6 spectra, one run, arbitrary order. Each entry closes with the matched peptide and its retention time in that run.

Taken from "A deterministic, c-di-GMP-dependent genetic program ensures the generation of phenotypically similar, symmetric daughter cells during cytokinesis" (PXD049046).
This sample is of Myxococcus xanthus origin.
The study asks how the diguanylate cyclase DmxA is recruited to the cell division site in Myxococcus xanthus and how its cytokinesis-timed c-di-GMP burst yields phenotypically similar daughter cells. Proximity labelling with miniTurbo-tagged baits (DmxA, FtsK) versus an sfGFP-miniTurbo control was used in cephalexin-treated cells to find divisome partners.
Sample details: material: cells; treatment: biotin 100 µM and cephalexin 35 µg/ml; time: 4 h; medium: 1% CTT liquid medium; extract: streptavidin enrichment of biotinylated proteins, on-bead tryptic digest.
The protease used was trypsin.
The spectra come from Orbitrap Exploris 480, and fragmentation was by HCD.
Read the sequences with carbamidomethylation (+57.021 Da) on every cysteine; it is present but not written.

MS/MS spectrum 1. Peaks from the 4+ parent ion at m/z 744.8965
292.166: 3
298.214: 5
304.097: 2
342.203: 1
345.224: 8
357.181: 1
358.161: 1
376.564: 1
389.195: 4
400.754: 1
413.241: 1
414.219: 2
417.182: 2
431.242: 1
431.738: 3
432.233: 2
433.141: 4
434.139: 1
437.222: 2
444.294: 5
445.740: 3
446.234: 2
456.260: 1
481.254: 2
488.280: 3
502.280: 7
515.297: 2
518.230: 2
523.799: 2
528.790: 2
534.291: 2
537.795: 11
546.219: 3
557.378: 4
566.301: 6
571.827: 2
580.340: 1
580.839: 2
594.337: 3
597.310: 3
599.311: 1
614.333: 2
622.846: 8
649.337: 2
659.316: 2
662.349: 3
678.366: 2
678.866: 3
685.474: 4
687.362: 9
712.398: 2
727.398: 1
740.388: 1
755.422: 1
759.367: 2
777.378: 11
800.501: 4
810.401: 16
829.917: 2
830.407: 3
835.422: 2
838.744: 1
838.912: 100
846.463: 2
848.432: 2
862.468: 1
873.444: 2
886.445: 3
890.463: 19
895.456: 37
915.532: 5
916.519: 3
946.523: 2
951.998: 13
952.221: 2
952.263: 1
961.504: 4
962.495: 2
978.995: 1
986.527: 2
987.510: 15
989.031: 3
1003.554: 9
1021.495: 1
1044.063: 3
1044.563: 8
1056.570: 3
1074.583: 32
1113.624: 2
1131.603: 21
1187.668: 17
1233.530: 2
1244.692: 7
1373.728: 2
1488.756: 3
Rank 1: YKELQDIIAILGMDELSEDDKLVVAR 0.99
Assigned peaks: 292.166 b2; 298.214 int. IIA; 304.097 int. GMD; 342.203 int. DII; 345.224 y3; 358.161 int. DEL; 389.195 b6++; 400.754 y7++; 413.241 int. DIIA; 417.182 int. LGMD; 433.141 int. GMDE; 437.222 b7-NH3++; 444.294 y4; 445.740 b7++; 502.280 b8++; 528.790 b9-H2O++; 534.291 b4; 537.795 b9++; 557.378 y5; 566.301 y10++; 594.337 b10++; 597.310 y16+++; 614.333 y11-NH3++; 622.846 y11++; 662.349 b5; 678.366 y12-H2O++; 678.866 y12-H2O++ iso1; 685.474 y6; 687.362 y12++; 740.388 prec-H2O++++; 759.367 b6-H2O; 777.378 b6; 800.501 y7; 810.401 y14++; 829.917 y15-H2O++; 830.407 y15-NH3++; 838.912 y15++; 862.468 a7; 873.444 b7-NH3; 886.445 y16-H2O++; 890.463 b7; 895.456 y16++; 915.532 y8; 951.998 y17++; 978.995 y18-NH3++; 986.527 b8-NH3; 987.510 y18++; 1003.554 b8; 1044.063 y19++; 1044.563 y9; 1056.570 b9-H2O; 1074.583 b9; 1131.603 y10; 1187.668 b10; 1244.692 y11; 1373.728 y12; 1488.756 y13
RT: 43.9 min

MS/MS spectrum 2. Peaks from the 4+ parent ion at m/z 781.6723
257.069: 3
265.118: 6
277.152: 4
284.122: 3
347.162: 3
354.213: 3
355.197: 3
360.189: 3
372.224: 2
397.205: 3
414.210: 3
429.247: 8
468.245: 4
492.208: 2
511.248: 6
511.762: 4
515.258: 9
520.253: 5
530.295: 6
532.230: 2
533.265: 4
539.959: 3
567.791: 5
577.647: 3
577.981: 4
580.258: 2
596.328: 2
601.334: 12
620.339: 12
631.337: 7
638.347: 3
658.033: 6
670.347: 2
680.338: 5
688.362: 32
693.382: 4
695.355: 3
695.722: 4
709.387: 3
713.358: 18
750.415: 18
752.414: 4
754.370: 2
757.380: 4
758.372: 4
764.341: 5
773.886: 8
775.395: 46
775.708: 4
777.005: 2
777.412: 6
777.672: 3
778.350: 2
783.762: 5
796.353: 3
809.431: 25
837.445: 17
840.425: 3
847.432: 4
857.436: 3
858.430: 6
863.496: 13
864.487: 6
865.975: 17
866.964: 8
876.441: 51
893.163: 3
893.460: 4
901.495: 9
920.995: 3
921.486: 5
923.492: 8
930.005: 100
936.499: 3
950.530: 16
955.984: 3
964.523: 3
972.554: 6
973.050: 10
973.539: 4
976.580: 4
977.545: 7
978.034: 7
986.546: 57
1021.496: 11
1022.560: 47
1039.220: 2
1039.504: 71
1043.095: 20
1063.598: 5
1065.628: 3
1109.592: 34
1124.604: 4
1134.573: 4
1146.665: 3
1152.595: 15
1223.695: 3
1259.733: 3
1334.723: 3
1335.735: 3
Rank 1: RGAETPTPLVSPKPADLAGLIYTSGTTGQPK 0.99
Assigned peaks: 265.118 int. YT; 284.122 int. PAD; 354.213 y3-H2O; 355.197 y3-NH3; 372.224 y3; 397.205 int. TPTP; 414.210 b4; 429.247 y4; 468.245 int. PADLA; 511.248 y10-H2O++; 515.258 b5; 520.253 y10++; 530.295 y5; 539.959 b16+++; 567.791 y11-H2O++; 577.647 b17+++; 577.981 b17+++ iso1; 601.334 b18+++; 620.339 b19+++; 631.337 y6; 658.033 b20+++; 670.347 y7-H2O; 688.362 y7; 695.355 b7-H2O; 695.722 b21+++; 713.358 b7; 757.380 y8-H2O; 758.372 y8-NH3; 775.395 y8; 777.412 prec-NH3++++; 783.762 b23+++; 809.431 b16++; 858.430 y9-H2O; 865.975 b17++; 876.441 y9; 901.495 b18++; 920.995 b19-H2O++; 921.486 b19-NH3++; 923.492 b9; 930.005 b19++; 977.545 b20-H2O++; 978.034 b20-NH3++; 986.546 b20++; 1021.496 y10-H2O; 1022.560 b10; 1039.504 y10; 1043.095 b21++; 1109.592 b11; 1124.604 b22++; 1134.573 y11-H2O; 1152.595 y11; 1334.723 b13; 1335.735 b13 iso1
RT: 29.6 min

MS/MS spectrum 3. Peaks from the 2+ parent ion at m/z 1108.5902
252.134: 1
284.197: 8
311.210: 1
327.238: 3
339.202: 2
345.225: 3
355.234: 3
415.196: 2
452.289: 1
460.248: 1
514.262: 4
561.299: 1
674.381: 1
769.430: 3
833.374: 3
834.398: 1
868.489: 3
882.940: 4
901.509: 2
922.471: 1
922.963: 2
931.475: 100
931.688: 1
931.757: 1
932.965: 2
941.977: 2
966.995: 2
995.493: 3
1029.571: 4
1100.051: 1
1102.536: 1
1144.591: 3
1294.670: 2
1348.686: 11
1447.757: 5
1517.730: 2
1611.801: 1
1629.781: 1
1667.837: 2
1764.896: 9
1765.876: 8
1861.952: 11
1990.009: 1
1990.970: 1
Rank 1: LIGAPPGYVGFDQGGLLTDAVR 0.99
Assigned peaks: 252.134 int. PPG; 284.197 b3; 327.238 a4; 339.202 int. IGAP; 345.225 y3; 355.234 b4; 415.196 int. PPGY; 452.289 b5; 460.248 y4; 514.262 int. PPGYV; 561.299 y5; 674.381 y6; 769.430 b8; 868.489 b9; 882.940 y17++; 901.509 y9; 922.471 y18-H2O++; 922.963 y18-NH3++; 931.475 y18++; 966.995 y19++; 995.493 y20++; 1029.571 y10; 1144.591 y11; 1348.686 y13; 1447.757 y14; 1667.837 y16; 1764.896 y17; 1861.952 y18; 1990.009 y20
RT: 33.4 min

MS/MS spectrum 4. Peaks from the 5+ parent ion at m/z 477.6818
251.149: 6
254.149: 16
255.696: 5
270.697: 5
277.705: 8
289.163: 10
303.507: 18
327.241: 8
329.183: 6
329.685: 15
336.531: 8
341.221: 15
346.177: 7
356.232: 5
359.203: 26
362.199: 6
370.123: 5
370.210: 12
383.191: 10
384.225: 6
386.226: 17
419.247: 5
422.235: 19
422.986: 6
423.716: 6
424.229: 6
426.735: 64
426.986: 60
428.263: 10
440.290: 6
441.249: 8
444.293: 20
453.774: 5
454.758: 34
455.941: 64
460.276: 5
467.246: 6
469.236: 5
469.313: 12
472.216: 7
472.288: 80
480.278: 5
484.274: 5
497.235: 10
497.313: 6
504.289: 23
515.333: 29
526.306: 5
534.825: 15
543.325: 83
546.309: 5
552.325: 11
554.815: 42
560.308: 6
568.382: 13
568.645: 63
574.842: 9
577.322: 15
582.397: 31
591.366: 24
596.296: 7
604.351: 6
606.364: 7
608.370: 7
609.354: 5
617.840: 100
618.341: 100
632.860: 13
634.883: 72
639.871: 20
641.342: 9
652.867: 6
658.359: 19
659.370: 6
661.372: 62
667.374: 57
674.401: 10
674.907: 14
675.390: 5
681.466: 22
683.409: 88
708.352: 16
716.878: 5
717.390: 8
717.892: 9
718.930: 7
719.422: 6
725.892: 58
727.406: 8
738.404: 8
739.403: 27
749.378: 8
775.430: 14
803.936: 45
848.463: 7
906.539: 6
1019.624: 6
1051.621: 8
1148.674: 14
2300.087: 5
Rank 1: LKNLLVPGVEGGVTVHIPTRER 0.99
Assigned peaks: 254.149 int. VPG; 303.507 y7+++; 329.685 y5++; 336.531 y8+++; 341.221 int. NLL; 356.232 b3; 370.210 y9+++; 383.191 int. PGVE; 386.226 y6++; 440.290 int. NLLV; 441.249 y12+++; 454.758 y7++; 469.313 b4; 497.235 int. PGVEGG; 504.289 y8++; 552.325 b11-NH3++; 554.815 y9++; 568.645 y16+++; 582.397 b5; 604.351 y10++; 632.860 y11++; 641.342 y5-NH3; 658.359 y5; 661.372 y12++; 681.466 b6; 716.878 y13-H2O++; 725.892 y13++; 775.430 y14++; 803.936 y15++
Looks chimeric with: RTTLAPSILRPEILEAK, charge 4, m/z 477.79; its peaks: 359.203 b3; 460.276 y4; 472.288 b4; 543.325 b5; 727.406 b7
RT: 27.4 min

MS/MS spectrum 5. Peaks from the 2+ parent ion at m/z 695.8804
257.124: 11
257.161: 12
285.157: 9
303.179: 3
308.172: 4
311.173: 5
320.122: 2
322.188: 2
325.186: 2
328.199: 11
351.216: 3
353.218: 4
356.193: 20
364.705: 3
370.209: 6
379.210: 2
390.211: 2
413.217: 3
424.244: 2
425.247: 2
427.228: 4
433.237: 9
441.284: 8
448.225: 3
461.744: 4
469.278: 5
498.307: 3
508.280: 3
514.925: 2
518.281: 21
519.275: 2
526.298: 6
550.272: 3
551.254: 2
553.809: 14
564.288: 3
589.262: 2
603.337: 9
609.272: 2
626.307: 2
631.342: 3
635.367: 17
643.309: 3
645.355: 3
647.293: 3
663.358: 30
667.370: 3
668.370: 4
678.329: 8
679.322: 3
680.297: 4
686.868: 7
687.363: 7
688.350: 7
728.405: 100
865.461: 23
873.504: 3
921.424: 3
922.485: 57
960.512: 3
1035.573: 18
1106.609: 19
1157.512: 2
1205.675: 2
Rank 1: GGAVALGHPIGASGAR 0.99
Assigned peaks: 257.161 a4; 285.157 b4; 303.179 y3; 308.172 int. LGH; 328.199 a5; 356.193 b5; 364.705 y8++; 379.210 int. ALGH; 390.211 y4; 433.237 y9++; 441.284 a6; 461.744 y10++; 469.278 b6; 498.307 a7; 508.280 b7-H2O; 518.281 y11++; 526.298 b7; 553.809 y12++; 603.337 y13++; 631.342 y7; 645.355 b8-H2O; 663.358 b8; 667.370 y15++; 686.868 prec-H2O++; 687.363 prec-NH3++; 728.405 y8; 865.461 y9; 873.504 b10; 922.485 y10; 1035.573 y11; 1106.609 y12; 1205.675 y13
RT: 14.3 min

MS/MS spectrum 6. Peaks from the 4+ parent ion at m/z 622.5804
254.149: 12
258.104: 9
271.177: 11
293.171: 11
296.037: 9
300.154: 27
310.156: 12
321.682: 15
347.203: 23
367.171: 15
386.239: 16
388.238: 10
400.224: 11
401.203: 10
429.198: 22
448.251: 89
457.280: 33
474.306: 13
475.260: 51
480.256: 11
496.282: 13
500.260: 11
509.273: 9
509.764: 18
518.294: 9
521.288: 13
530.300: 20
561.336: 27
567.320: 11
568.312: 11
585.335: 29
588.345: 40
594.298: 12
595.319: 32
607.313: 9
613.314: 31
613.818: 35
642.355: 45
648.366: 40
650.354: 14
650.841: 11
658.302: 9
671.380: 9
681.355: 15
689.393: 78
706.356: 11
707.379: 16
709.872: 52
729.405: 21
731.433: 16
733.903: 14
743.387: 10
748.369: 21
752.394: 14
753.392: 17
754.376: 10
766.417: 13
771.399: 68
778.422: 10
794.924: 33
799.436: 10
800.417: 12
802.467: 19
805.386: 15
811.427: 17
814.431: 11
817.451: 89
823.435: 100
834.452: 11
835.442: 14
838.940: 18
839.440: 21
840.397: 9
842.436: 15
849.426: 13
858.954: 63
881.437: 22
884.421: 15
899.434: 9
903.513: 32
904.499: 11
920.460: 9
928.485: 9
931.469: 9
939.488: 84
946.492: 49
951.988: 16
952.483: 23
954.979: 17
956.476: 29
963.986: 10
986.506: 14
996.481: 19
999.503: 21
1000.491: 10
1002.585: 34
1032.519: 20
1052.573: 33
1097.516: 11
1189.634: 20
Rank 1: KASVAQGEAGGITQHIGAYSITTAR 0.99
Assigned peaks: 293.171 b6++; 321.682 b7++; 347.203 y3; 367.171 int. TQH; 386.239 b4; 448.251 y4; 457.280 b5; 480.256 int. ITQH; 561.336 y5; 567.320 b6-H2O; 568.312 b6-NH3; 585.335 b6; 595.319 y11++; 642.355 b7; 648.366 y6; 650.841 y12-NH3++; 709.872 y13++; 753.392 b8-H2O; 754.376 b8-NH3; 766.417 y14++; 771.399 b8; 794.924 y15++; 811.427 y7; 814.431 y16-H2O++; 823.435 y16++; 838.940 b18++; 839.440 b18++ iso1; 842.436 b9; 858.954 y17++; 928.485 a11; 939.488 y9; 951.988 y19++; 952.483 y19++ iso1; 954.979 b20-H2O++; 956.476 b11; 963.986 b20++; 1052.573 y10; 1189.634 y11
RT: 21.1 min